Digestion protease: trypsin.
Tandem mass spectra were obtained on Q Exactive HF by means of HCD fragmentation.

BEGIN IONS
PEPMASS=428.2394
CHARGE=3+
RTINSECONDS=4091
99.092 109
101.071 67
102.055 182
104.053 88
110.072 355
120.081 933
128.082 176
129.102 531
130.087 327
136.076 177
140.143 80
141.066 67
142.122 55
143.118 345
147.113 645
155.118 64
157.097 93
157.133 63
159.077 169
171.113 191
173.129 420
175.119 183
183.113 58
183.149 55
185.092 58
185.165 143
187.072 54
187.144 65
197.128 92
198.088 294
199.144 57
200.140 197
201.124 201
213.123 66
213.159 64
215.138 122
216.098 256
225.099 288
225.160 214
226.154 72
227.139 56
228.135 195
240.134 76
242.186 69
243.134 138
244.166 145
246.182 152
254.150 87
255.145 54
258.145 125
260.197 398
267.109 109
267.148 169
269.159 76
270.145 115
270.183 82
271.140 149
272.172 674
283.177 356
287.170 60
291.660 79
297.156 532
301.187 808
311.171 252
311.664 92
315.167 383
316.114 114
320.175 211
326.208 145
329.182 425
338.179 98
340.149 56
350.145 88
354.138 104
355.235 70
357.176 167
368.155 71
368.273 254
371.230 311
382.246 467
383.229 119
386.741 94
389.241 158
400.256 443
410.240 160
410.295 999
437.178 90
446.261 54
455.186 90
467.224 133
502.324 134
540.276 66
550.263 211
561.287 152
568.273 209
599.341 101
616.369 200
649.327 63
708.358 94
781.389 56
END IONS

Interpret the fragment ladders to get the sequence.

A neutral mass of 1281.696 Da follows from the precursor at m/z 428.2394 with charge 3+.

y series from the C-terminal end, starting value H2O + H+ (19.018):
y1 147.113: +128.095 = K
y2 260.197: +113.084 = L/I
y3 389.241: +129.044 = E
y4 502.324: +113.083 = L/I
y5 616.369: +114.045 = N
Step from the final y ion to the whole peptide (MH+): 666.33 = an open gap

For the b series, read from the N-terminus and start from a proton (1.007):
b2 201.124: +200.117 = a gap that could be L/I + S, or T + V
b3 338.179: +137.055 = H
b4 467.224: +129.045 = E
b5 568.273: +101.049 = T
b7 781.389: +213.116 = a gap that could be G + R, or N + V

The complement of y 616.369 lies 99.07 from b 568.273: V

Reading, N- to C-terminus: {200.117}HETVNLELK (unresolved stretches are given as masses). Mass does not tell L from I, so L stands for either.

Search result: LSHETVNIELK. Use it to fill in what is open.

200.117 = LS (calculated 200.116)
Its calculated mass is 1281.693 Da, and the precursor gives 1281.696.

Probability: 0.99
Identified fragments:
| m/z | ion |
|---|---|
| 102.055 | Imm-E |
| 110.072 | Imm-H |
| 129.102 | y1-H2O+ |
| 130.087 | y1-NH3+ |
| 147.113 | y1+ |
| 173.129 | a2+ |
| 183.113 | b2-H2O+ |
| 201.124 | b2+ |
| 242.186 | y2-H2O+ |
| 260.197 | y2+ |
| 297.156 | internal TVN-H2O |
| 315.167 | internal TVN |
| 320.175 | b3-H2O+ |
| 338.179 | b3+ |
| 350.145 | internal HET-H2O |
| 354.138 | internal SHE |
| 357.176 | internal NIE |
| 368.155 | internal HET |
| 371.230 | y3-H2O+ |
| 389.241 | y3+ |
| 455.186 | internal SHET |
| 467.224 | b4+ |
| 502.324 | y4+ |
| 540.276 | a5+ |
| 550.263 | b5-H2O+ |
| 568.273 | b5+ |
| 599.341 | y5-NH3+ |
| 616.369 | y5+ |
| 649.327 | b6-H2O+ |
| 781.389 | b7+ |